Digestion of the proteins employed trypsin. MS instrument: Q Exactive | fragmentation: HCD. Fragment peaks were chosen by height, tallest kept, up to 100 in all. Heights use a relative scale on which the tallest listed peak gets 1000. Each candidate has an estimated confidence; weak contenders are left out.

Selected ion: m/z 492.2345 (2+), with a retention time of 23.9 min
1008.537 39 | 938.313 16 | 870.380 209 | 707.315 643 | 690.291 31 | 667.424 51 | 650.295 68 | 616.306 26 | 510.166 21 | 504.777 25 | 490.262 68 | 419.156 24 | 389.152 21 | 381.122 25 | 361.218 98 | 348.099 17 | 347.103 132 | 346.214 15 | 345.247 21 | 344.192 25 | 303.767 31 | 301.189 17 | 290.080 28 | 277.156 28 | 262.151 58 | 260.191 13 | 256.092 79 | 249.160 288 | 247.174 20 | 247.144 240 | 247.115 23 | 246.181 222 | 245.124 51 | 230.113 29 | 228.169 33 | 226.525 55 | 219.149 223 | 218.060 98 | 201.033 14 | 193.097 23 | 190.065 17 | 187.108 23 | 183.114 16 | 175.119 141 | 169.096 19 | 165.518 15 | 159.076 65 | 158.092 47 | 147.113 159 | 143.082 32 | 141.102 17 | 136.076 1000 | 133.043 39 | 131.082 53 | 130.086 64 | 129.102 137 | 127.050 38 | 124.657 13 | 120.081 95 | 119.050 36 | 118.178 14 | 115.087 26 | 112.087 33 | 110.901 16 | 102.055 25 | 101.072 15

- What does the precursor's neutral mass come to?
  982.454 Da, found by subtracting 1.00728 from the m/z and multiplying the difference by 2.

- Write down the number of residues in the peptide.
  8 amino acid residues.

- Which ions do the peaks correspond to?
  175.119 (y1), 262.151 (y2), 361.218 (y3), 490.262 (y4), 650.295 (y5), 707.315 (y6), 870.380 (y7), 277.156 (b2), 158.092 (y1-NH3), 245.124 (y2-NH3), 344.192 (y3-NH3), 690.291 (y6-NH3), 249.160 (a2), 169.096 (int VS-H2O), 187.108 (int VS), 190.065 (int GC(cam)-CO), 218.060 (int GC(cam)), 290.080 (int C(cam)E), 347.103 (int GC(cam)E), 381.122 (int YGC(cam)), 389.152 (int C(cam)EV), 510.166 (int YGC(cam)E), 102.055 (imm. E), 112.087 (imm. R-NH3), 133.043 (imm. C(cam)), 136.076 (imm. Y)

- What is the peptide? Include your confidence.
  LYGC(cam)EVSR
Confidence: 99%
Close rivals: none close

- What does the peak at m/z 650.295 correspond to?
  Identity of m/z 650.295: y5 - the last 5 residues (CEVSR), charge 1+.